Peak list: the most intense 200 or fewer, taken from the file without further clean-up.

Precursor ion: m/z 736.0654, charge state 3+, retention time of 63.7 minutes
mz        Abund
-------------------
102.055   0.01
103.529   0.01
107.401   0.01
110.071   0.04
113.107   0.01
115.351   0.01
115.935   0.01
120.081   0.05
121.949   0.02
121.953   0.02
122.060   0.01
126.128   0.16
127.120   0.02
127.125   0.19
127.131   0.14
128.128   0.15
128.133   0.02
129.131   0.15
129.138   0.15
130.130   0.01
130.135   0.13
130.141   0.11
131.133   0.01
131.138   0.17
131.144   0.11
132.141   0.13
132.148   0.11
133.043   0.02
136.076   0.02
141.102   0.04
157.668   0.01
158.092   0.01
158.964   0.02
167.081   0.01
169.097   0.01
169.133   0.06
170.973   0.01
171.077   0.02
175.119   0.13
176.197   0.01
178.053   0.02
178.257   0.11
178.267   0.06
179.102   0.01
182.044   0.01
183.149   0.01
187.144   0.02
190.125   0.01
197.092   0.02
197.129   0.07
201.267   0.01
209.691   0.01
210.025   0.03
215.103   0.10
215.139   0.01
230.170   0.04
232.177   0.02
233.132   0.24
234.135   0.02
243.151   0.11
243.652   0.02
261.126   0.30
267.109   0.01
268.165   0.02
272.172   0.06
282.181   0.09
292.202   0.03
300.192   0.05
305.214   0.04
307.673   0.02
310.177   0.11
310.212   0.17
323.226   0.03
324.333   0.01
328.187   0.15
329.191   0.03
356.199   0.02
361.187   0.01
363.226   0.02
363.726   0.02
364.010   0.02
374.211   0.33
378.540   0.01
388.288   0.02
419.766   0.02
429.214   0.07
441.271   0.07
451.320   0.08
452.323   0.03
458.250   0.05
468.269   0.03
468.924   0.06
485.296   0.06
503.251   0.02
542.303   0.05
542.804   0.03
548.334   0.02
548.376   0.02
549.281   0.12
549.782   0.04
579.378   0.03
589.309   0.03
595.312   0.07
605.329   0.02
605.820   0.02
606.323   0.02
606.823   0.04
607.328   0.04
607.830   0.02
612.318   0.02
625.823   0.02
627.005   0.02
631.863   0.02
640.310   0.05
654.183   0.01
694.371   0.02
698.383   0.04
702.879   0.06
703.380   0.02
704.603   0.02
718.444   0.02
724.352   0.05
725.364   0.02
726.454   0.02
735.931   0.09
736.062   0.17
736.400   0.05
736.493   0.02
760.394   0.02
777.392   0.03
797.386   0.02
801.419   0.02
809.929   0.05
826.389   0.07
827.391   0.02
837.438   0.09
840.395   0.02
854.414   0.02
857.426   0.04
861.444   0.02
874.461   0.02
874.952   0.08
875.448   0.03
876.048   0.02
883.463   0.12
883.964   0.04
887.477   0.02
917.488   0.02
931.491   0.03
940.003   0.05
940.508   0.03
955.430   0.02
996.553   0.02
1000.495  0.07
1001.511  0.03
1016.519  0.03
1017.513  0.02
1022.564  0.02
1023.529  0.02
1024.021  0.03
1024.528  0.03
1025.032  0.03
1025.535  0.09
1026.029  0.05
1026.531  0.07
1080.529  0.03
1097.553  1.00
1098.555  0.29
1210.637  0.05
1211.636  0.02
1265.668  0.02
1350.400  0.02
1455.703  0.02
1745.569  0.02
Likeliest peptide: (ac)-ATLIFVDK(tmtpro)DNEEPGRR
Assignment confidence: secure, 99%
Modifications: acetylation on the N-terminus and a TMTpro tag on K8; Formula: C90[13C]7H157N25[15N]2O31; Calculated monoisotopic mass: 2205.1714 Da; Error: +1.3 ppm; Share of listed intensity explained: 41%; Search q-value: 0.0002; Protein match: Securin (Pttg1, Q9CQJ7); Residues: 2-17; Organism: Mus musculus; Residues the ladder does not order: K8-D9, N10-E11, P13-R15
Fragment annotation: reporter at 127.13; reporter at 131.14; prec^3 at 736.06; reporter at 126.13; b3 at 328.19; reporter at 128.13; reporter at 129.14; reporter at 129.13; reporter at 127.13; reporter at 130.14; reporter at 132.14; y1 at 175.12; y12^2 at 883.46; reporter at 132.15; b3-H2O at 310.18; reporter at 131.14; y4^2 at 243.15; reporter at 130.14; b2 at 215.10; y12-NH3^2 at 874.95; y7^2 at 429.21; b4 at 441.27; y4 at 485.30; y9^2 at 702.88; a3 at 300.19; y11^2 at 809.93; imm. F at 120.08; y13^2 at 940.00; prec^3 M+1 at 736.40; y15^3 at 698.38; y12^2 M+1 at 883.96; whole tag at 305.21; y7 at 857.43; b3 M+1 at 329.19; y13-NH3^2 at 931.49; y4-NH3 at 468.27; y13^2 M+1 at 940.51; y12-NH3^2 M+1 at 875.45; b2-H2O at 197.09; reporter at 128.13; y13^3 at 627.01; y5^2 at 307.67; y7-NH3 at 840.40; y10^2 at 760.39; y8-NH3 at 955.43; y9^2 M+1 at 703.38; y12-H2O^2 at 874.46; y9-NH3^2 at 694.37; y11-NH3^2 at 801.42; y6-H2O at 725.36; b12^2 at 861.44; y14^2 at 996.55; reporter at 127.12; y4^2 M+1 at 243.65; reporter at 131.13; reporter at 130.13; y1-NH3 at 158.09; imm. E at 102.06

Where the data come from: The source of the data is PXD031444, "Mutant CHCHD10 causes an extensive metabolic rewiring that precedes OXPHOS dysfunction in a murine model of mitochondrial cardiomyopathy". Species of origin: Mus musculus. The peptides come from proteins digested with trypsin. Measured on Orbitrap Fusion Lumos (HCD).